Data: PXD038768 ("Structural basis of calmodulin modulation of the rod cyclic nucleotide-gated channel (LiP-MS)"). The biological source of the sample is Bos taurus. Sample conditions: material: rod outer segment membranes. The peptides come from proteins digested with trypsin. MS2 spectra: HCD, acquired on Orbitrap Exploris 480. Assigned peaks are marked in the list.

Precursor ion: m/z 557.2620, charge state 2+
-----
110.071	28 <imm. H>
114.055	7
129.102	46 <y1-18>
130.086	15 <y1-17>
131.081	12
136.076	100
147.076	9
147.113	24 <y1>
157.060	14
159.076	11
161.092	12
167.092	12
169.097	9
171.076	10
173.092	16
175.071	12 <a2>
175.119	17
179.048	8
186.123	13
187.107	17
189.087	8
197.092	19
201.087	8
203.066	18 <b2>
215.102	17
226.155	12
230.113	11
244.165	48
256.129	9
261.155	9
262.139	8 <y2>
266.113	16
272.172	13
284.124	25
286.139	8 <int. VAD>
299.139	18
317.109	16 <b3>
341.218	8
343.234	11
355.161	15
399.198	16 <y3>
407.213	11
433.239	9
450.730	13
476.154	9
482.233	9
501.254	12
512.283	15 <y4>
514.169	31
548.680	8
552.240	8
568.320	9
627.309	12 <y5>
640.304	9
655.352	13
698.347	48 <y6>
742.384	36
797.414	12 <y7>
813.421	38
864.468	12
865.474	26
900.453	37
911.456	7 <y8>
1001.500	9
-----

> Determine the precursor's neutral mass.
With 1.00728 as the proton mass, (m/z − 1.00728) × 2 = 1112.509 Da.

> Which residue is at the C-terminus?
That is lysine (K).

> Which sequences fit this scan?
  SDNVADLHDK [0.99]

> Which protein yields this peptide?
Proteasome subunit beta type-5 (PSMB5, Q32KL2), residues 248 to 257.